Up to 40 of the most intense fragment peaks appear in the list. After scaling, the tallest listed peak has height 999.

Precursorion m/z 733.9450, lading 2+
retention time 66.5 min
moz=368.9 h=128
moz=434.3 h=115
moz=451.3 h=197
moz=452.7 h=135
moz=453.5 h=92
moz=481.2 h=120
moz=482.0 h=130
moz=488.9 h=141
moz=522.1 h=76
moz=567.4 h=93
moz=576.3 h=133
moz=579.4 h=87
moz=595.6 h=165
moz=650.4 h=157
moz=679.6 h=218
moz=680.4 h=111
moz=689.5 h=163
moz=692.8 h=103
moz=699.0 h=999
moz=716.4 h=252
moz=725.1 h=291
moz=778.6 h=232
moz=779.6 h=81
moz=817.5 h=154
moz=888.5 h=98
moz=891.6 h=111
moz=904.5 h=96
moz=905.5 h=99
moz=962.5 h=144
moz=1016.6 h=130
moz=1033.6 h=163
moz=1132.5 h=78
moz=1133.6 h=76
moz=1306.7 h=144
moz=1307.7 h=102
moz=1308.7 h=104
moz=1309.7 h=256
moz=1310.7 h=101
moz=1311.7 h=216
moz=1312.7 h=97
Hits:
1) (+304.21)-EAALQAQK(+304.21) (99%)
Modifications: a TMTpro tag on the N-terminus and a TMTpro tag on K8
Chemical formula: C52[13C]14H113N13[15N]4O19
Precursor error: +0.3 ppm
Intensity explained: 37%
Species: Homo sapiens
Precursor neutral mass: 1465.875 Da
Order not shown by the fragments: none
Labelled peaks: 725.1 [precursor-H2O++], 778.6 [y4], 451.3 [y1], 689.5 [b4], 1033.6 [y7], 650.4 [y3], 817.5 [b5], 962.5 [y6], 576.3 [b3], 482.0 [y6++], 1016.6 [b7], 434.3 [b1], 891.6 [y5], 888.5 [b6], 579.4 [y2], 779.6 [y4 M+1]

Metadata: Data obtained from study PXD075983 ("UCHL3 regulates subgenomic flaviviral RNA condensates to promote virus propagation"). Organism(s): Homo sapiens. The study asks which host proteins associate with Zika virus subgenomic flaviviral RNA (sfRNA) during infection. HEK293 cells expressing a BoxB-tagged sfRNA or a control RNA motif together with the BASU biotin ligase were infected with Zika virus or mock-infected, and biotinylated proteins were captured on streptavidin and quantified by isobaric-labelled LC-MS/MS. The sample: strain: HEK293; material: streptavidin pulldown of cell lysate; extract: biotinylated proteins (BASU proximity labelling, streptavidin enrichment); mixed conditions: ZIKV sfRNA-BoxB or control RNA motif, Zika virus or mock infection. The peptides come from proteins digested with trypsin. Mass spectrometer: Q Exactive HF. Fragmentation method: CID. Fragment masses are of low resolution, good to about 0.5 m/z.